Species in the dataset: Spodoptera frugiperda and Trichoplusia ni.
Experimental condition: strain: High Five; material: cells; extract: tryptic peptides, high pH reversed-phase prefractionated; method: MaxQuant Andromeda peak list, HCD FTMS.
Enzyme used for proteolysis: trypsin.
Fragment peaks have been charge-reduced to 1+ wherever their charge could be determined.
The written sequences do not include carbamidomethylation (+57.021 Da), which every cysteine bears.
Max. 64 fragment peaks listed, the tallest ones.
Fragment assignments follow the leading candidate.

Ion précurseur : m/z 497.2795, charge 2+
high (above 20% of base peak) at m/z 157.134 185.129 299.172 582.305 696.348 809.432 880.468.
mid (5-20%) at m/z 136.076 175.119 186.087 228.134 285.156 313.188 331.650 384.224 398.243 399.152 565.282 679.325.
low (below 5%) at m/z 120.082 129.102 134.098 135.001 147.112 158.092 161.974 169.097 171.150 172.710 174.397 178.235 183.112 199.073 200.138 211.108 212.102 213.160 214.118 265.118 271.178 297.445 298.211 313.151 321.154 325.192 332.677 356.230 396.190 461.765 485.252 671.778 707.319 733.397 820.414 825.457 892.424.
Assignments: 120.08 F immonium, 136.08 Y immonium, 157.13 a2, 158.09 y1-NH3, 175.12 y1, 185.13 b2, 200.14 internal LN-CO, 212.10 internal NP, 228.13 internal LN, 298.21 b3, 299.17 internal ALN, 321.15 y2-NH3, 485.25 y3, 565.28 y4-NH3, 582.31 y4, 679.33 y5-NH3, 696.35 y5, 809.43 y6, 880.47 y7
Rank 1: LALNPFYR
ID confidence: 0.99
Mass error: +0.1 ppm; Explained intensity: 76%; Observed mass: 992.544 Da; Order not fixed by the main ion series: F6-Y7